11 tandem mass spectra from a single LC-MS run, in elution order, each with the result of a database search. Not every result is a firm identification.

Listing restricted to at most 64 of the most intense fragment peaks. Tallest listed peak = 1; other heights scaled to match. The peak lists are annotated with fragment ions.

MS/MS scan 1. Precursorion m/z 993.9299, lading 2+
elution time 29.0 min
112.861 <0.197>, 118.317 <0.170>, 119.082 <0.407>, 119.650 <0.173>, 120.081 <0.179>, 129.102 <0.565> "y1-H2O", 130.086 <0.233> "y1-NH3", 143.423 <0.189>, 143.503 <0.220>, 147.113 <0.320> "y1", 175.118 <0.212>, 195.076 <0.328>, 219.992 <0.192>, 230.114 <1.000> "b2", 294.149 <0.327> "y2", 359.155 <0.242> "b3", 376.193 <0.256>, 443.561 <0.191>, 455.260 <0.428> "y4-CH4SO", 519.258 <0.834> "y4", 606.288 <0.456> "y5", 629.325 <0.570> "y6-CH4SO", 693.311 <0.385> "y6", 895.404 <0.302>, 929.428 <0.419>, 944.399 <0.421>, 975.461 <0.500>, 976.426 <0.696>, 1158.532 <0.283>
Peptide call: TQENYEGNEEVSSPQM(+15.99)K picked at isotope +1
Estimated confidence: 0.85

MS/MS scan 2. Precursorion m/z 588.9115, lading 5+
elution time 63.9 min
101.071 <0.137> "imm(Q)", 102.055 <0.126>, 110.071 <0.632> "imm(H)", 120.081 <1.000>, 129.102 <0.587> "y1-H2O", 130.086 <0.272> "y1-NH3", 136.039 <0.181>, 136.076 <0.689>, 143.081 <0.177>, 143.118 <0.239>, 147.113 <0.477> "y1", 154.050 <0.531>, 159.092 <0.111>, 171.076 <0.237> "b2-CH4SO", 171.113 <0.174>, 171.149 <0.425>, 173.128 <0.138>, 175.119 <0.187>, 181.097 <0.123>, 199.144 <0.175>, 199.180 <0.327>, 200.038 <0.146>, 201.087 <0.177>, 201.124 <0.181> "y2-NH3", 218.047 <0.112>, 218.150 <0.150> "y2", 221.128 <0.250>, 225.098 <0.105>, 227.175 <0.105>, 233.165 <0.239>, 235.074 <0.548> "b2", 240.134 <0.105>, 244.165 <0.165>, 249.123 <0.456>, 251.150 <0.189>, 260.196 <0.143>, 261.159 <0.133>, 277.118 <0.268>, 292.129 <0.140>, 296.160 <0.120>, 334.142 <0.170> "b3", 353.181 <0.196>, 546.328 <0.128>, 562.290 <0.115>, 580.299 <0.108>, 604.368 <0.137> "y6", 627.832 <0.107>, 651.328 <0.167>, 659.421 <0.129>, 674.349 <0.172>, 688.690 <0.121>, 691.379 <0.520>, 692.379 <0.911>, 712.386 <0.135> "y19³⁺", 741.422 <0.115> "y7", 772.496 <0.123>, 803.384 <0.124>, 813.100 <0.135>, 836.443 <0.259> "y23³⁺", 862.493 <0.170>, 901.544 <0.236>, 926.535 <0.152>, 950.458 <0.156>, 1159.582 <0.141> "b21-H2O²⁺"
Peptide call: SM(+15.99)VVADSVSHITQHLQHQALHSISVAK picked at isotope +1
Estimated confidence: 0.85

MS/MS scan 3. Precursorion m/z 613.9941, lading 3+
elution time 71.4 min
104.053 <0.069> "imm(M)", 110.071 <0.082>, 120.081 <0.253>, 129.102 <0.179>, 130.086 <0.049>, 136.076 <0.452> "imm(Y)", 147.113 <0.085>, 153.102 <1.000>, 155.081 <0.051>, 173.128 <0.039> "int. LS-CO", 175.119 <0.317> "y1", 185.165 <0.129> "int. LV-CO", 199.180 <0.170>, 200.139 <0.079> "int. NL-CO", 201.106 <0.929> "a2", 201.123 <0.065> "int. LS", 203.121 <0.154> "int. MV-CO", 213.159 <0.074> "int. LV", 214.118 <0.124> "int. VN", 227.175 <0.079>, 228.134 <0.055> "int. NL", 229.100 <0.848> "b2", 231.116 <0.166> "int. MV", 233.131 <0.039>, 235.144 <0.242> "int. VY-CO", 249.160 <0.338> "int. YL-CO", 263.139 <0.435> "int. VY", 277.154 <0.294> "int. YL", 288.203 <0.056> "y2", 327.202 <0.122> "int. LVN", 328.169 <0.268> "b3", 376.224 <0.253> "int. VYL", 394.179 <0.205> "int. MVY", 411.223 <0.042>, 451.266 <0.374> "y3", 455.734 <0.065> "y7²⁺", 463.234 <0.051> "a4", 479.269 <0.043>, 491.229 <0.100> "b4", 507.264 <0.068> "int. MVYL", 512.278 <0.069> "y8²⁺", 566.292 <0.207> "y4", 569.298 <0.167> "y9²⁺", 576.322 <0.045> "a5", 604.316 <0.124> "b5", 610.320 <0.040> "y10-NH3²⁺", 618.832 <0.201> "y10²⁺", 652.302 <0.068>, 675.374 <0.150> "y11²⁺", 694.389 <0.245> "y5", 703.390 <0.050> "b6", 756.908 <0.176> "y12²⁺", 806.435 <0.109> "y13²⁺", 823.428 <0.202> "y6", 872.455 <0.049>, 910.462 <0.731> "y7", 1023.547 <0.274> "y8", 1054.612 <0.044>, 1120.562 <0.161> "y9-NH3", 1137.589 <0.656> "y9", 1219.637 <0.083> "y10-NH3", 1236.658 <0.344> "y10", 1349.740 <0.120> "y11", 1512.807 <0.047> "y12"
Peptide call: PMVYLVNLSEKDYIR
Estimated confidence: 0.99

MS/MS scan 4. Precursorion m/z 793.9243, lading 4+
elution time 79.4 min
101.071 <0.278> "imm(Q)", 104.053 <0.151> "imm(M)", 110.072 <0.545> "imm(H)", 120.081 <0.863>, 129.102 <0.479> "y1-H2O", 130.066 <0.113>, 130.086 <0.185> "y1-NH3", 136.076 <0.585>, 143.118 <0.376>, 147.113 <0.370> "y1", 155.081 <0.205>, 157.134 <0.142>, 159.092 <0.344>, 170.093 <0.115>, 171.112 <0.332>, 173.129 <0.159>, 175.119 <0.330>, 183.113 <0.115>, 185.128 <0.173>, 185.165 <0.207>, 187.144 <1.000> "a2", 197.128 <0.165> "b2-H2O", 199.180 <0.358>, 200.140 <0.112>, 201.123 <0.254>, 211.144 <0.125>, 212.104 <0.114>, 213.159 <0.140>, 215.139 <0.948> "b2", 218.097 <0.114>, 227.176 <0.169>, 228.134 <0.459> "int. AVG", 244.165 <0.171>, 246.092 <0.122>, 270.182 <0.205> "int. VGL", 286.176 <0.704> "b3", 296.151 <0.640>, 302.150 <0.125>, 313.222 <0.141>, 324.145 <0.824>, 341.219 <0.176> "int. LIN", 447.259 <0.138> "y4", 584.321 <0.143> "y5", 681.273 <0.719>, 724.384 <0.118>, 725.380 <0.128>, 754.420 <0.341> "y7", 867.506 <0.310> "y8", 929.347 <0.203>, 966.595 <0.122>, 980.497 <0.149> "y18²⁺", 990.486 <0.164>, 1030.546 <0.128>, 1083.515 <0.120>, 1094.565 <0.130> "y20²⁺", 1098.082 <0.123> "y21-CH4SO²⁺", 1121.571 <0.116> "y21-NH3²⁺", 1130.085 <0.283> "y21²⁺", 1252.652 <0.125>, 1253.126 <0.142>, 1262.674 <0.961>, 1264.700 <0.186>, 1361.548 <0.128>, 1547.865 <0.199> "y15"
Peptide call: TLAVGLINMAEVM(+15.99)QHPNEGALVLGLHSNVK picked at isotope +1
Estimated confidence: 0.80
Close rivals: TLAVGLIN(+0.98)MAEVM(+15.99)QHPNEGALVLGLHSNVK 0.05

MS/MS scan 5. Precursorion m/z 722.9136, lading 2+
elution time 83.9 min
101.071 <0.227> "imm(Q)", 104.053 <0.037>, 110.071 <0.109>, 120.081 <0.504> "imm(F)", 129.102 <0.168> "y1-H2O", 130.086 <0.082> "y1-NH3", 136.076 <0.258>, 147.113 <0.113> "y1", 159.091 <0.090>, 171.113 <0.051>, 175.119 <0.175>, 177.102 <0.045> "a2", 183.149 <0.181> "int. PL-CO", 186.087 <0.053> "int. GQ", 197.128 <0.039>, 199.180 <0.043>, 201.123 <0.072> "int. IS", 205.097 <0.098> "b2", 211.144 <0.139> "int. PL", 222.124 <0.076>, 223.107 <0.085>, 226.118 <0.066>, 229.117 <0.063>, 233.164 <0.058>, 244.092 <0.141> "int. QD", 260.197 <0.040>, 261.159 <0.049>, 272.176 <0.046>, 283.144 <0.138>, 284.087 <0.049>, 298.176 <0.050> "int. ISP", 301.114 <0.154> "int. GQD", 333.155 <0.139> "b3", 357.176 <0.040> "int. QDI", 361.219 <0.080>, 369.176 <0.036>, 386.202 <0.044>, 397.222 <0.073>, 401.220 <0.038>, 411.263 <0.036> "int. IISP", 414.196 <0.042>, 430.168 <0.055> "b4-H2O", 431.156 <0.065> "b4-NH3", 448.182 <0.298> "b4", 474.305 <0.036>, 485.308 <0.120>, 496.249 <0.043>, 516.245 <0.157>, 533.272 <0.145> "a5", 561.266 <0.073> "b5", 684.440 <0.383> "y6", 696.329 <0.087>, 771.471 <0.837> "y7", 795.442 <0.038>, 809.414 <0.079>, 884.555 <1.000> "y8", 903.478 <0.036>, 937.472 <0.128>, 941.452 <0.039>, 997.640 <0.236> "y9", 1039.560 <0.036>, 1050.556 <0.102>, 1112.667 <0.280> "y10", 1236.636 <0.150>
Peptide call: FGQDIISPLLS(+27.99)VK
Estimated confidence: 0.80

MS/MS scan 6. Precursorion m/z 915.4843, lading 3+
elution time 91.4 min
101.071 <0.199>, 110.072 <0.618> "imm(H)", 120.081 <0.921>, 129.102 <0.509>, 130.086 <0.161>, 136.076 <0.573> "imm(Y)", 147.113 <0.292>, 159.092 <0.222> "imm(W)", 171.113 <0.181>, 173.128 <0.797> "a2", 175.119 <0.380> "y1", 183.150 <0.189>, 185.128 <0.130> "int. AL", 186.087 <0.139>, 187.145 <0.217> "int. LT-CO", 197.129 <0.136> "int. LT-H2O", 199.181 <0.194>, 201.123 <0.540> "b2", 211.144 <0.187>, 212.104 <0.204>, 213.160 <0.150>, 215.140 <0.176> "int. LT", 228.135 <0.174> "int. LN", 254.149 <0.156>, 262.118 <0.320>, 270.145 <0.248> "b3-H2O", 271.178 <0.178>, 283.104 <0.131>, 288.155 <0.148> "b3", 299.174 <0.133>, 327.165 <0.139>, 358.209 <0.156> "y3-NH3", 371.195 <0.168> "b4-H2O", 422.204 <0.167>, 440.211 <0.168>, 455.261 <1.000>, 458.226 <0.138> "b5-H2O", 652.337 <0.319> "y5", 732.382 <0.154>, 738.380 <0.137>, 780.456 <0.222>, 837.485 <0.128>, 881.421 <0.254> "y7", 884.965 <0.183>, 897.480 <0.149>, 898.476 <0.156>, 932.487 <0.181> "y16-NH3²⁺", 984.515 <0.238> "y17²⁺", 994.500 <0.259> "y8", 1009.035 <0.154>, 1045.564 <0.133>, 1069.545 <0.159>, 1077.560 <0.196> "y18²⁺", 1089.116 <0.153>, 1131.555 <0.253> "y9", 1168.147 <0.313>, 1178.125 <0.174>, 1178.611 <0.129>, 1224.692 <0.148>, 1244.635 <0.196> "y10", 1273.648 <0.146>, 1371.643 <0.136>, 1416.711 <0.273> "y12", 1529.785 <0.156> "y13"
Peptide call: SLSTSLWSLTHLTALHLNDNYLSR picked at isotope +2
Estimated confidence: 0.99

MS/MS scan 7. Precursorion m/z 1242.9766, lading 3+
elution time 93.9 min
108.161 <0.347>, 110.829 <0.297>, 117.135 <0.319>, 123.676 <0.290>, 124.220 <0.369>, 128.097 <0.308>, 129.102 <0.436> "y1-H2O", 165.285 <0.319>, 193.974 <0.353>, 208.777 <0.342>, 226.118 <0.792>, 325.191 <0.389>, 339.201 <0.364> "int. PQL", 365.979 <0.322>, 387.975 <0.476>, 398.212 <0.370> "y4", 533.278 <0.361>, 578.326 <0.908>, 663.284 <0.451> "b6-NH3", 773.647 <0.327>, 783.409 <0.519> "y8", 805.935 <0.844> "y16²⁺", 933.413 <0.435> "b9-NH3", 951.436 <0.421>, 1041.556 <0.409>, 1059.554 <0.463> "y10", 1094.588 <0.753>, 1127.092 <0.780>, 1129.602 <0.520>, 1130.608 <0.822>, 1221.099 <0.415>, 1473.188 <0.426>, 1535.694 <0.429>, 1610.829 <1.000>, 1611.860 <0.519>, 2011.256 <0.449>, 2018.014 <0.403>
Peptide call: SMLSNFAQAPQLSVPGGLLGM(+15.99)PGVNIAYLNTGIGGHK picked at isotope +1
Estimated confidence: 0.45
Close rivals: SM(+15.99)LSNFAQAPQLSVPGGLLGMPGVNIAYLNTGIGGHK picked at isotope +1 0.05

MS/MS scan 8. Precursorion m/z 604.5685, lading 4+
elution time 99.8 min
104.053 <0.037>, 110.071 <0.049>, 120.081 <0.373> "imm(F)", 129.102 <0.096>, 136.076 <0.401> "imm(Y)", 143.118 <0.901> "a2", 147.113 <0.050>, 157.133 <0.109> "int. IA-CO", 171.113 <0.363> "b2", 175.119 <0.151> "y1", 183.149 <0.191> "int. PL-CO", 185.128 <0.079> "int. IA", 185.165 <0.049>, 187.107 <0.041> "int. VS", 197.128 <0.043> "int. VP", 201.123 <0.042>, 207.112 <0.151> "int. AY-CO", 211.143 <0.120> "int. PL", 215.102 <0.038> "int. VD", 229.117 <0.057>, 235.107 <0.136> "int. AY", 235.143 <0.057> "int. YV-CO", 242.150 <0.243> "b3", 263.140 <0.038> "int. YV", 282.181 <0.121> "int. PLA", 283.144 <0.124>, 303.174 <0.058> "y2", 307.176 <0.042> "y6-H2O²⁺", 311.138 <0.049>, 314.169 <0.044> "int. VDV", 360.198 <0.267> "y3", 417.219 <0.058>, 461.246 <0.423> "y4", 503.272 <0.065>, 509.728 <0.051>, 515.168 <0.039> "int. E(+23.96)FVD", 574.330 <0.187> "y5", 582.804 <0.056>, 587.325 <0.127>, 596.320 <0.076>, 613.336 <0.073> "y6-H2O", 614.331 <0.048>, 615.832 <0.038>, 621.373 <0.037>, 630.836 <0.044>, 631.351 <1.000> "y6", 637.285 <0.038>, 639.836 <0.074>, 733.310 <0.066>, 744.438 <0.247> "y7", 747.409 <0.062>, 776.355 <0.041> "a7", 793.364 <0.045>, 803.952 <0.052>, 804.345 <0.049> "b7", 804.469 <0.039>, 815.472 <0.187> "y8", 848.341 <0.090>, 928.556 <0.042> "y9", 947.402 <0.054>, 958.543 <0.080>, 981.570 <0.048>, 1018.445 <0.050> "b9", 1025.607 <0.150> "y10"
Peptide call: GIAYVEFVDVSSVPLAIGLTGQR, carrying an aluminium ion in place of three protons (+23.958 Da) at an undetermined site
Estimated confidence: 0.90

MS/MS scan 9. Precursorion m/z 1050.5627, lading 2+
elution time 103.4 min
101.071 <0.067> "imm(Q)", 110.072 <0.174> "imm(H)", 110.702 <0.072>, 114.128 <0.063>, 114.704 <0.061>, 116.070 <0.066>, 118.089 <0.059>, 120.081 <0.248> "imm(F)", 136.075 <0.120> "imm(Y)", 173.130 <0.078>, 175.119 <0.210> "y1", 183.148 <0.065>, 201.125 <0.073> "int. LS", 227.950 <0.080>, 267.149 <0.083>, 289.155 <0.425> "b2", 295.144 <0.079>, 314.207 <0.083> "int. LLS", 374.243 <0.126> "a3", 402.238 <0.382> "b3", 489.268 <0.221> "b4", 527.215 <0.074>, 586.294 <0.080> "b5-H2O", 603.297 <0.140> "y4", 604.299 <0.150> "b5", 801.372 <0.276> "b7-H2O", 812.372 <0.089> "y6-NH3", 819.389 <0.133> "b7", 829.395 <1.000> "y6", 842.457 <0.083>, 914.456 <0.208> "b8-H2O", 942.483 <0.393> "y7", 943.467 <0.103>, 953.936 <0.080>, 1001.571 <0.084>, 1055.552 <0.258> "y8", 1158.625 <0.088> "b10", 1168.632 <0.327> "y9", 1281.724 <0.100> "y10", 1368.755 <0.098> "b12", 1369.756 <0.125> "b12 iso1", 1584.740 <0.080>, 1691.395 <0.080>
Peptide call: (+27.99)-FLLSDQSLLLLPEYHQR
Estimated confidence: 0.90

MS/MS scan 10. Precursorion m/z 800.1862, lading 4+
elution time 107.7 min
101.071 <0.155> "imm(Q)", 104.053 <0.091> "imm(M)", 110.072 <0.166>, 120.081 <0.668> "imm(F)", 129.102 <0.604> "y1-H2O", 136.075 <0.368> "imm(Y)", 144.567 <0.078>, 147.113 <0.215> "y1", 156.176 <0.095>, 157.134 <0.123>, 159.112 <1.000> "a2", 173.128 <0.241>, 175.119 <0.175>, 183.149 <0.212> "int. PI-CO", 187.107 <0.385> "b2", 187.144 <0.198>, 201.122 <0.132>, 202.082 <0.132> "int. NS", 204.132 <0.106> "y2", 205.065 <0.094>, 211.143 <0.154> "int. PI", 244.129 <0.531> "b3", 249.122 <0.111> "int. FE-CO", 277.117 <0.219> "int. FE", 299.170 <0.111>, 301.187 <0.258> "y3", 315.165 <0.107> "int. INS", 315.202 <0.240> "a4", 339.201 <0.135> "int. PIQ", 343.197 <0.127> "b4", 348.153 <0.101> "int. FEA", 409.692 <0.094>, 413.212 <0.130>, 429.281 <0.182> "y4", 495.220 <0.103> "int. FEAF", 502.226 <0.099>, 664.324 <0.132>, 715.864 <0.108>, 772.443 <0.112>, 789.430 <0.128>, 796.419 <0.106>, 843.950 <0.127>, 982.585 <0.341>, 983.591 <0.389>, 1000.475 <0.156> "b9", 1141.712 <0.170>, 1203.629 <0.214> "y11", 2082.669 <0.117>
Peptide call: SVGVFEAFYNSVKPIQIINSTIEMVKPGK picked at isotope +2
Estimated confidence: 0.85

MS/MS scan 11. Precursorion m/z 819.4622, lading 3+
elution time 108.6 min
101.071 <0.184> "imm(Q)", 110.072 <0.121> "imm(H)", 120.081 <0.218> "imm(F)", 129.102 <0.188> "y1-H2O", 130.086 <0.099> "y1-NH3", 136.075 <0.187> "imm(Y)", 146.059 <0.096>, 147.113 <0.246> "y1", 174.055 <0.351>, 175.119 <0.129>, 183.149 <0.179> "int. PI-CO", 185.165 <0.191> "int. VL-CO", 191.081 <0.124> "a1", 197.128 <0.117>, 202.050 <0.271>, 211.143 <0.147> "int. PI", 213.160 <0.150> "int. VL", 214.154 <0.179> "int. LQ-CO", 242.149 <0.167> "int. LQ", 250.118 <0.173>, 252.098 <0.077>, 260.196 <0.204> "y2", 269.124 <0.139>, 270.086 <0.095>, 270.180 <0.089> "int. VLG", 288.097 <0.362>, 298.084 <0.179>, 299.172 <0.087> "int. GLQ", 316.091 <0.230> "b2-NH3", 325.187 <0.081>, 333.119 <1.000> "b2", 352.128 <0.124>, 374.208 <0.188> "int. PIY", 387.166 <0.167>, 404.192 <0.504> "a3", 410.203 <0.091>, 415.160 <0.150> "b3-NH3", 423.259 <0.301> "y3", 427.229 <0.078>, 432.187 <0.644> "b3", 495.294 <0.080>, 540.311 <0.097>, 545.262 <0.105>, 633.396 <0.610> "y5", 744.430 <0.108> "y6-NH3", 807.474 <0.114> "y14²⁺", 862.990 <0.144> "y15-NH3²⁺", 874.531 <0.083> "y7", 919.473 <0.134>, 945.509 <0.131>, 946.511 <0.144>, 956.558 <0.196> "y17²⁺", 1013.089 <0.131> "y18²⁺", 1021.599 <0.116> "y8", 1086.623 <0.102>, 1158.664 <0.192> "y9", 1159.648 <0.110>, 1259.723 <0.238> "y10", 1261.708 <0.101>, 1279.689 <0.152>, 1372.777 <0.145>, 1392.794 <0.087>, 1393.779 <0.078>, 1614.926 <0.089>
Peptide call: W(+31.99)NVLGLQGALLTHFLQPIYLK
Estimated confidence: 0.90

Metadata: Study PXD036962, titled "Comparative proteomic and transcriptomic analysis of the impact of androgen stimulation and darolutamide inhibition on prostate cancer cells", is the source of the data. The origin of the sample is Homo sapiens. Experimental condition: strain: VCaP; material: prostate cancer cell line. Protease: trypsin. MS instrument: Q Exactive Plus | fragmentation: HCD.